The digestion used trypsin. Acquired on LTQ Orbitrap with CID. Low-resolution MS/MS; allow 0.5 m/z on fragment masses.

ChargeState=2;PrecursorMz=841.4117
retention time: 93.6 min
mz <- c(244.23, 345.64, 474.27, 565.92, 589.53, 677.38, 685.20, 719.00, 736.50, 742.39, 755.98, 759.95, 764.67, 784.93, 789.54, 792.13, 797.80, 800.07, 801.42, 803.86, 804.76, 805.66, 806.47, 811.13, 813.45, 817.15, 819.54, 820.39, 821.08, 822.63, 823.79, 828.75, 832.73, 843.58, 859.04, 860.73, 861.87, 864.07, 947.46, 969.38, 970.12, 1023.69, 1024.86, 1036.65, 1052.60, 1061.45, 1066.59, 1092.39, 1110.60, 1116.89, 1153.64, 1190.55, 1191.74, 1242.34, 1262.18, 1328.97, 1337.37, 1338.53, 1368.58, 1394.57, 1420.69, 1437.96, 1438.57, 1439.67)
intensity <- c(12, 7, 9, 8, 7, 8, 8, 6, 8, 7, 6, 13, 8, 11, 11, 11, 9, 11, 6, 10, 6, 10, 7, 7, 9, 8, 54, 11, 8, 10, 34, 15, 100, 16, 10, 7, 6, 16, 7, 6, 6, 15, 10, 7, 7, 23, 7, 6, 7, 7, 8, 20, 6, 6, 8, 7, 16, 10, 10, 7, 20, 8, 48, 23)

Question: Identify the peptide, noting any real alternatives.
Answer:
  SLLSEEMRDEFTPK | 99%

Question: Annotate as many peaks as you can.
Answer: 244.23 = y2; 736.50 = y6; 1023.69 = y8; 1368.58 = y11; 797.80 = y13(2+); 1061.45 = b9; 1190.55 = b10; 1337.37 = b11; 1438.57 = b12; 474.27 = y4-H2O; 1420.69 = b12-H2O; 832.73 = p-H2O(2+); 1024.86 = y8+i; 1191.74 = b10+i; 1338.53 = b11+i; 1439.67 = b12+i

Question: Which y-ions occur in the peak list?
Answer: y2, y6, y8, y11 and y13.

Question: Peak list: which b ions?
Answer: b9, b10, b11 and b12.